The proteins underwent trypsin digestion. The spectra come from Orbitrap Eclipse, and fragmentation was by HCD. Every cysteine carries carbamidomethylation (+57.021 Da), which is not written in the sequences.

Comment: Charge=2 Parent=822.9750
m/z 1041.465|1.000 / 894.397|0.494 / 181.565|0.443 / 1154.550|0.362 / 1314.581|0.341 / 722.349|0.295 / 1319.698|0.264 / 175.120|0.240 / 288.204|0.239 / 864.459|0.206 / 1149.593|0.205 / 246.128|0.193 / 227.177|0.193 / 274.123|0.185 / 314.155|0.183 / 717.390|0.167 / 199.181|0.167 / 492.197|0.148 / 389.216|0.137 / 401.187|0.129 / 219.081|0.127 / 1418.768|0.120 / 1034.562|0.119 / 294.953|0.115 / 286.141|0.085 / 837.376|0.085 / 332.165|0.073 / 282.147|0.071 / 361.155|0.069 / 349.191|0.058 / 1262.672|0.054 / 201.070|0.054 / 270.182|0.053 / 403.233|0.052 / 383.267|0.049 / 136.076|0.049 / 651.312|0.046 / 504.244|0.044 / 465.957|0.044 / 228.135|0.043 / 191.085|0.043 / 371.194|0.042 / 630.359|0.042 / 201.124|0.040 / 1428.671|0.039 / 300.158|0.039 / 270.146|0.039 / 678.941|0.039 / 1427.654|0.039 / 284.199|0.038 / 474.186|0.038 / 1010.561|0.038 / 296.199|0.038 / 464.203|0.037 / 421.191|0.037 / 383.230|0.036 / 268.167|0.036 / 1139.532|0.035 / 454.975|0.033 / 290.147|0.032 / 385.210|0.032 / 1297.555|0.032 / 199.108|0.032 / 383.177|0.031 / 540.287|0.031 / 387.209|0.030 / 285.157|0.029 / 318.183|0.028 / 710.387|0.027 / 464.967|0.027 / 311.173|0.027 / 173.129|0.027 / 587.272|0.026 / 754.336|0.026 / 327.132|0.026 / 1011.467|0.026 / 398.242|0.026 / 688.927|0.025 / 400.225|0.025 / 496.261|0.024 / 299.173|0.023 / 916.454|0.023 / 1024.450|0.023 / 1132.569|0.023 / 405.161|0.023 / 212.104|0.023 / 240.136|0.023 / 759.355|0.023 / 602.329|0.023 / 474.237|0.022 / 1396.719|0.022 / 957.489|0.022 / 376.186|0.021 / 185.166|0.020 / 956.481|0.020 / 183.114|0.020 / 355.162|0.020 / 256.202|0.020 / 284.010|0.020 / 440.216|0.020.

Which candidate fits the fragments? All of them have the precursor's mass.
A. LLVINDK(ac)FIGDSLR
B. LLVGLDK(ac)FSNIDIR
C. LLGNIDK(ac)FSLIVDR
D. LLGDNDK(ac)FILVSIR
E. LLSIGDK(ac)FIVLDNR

LLVGLDK(ac)FSNIDIR, labeled B. Compare the matched b and y ions: 5 for A, 13 for B, 7 for C, 5 for D and 3 for E.

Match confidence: high
Explained peaks: y1 = 175.120 | a2 = 199.181 | b2 = 227.177 | internal-LVG = 270.182 | internal-GLD = 286.141 | y2 = 288.204 | b4 = 383.267 | internal-VGLD = 385.210 | y3 = 403.233 | y5 = 630.359 | y6 = 717.390 | y7 = 864.459 | y8 = 1034.562 | y9-NH3 = 1132.569 | y9 = 1149.593 | y10 = 1262.672 | y11 = 1319.698 | y12 = 1418.768